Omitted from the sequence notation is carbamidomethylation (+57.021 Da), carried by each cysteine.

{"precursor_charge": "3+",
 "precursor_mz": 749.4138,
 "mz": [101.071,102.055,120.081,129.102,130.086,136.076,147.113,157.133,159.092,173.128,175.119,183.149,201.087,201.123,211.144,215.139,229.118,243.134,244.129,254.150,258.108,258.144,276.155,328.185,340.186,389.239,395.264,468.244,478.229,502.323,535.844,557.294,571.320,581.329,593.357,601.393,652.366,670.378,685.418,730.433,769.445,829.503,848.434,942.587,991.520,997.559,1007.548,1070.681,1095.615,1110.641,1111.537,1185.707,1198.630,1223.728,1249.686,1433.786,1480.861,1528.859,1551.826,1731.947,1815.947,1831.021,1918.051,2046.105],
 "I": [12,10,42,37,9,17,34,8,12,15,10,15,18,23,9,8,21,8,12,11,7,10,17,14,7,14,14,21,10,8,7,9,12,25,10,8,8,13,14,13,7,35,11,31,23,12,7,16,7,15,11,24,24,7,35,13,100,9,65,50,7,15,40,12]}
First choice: SLQSVGQIIGEVLRPLDHER (0.90)
Modifications: none | Elemental formula: C97H164N30O31 | Precursor error: +0.8 ppm | Matched intensity: 28% | Bonds covered: 7 of 19 | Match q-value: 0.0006 | Residues the ladder does not order: S1-L2, G6-I8, I9-R14, P15-E19
Peak labels: 101.07 Q immonium, 102.06 E immonium, 173.13 a2, 175.12 y1, 201.12 b2, 244.13 SVG internal, 1433.79 y12, 1480.86 b14, 1528.86 y13-H2O, 1731.95 y15, 1831.02 y16, 1918.05 y17, 2046.11 y18

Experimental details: Species of origin: Nicotiana benthamiana. Sample conditions: material: leaf nuclear fractions and isolated Cajal bodies; extract: fluorescence-activated sorted nuclei and particles, crosslink reversed; method: label-free, Orbitrap Exploris 480, top20 HCD; pooled peak list. The enzyme used for digestion was trypsin. Note that fragments of known charge are reported as if singly charged.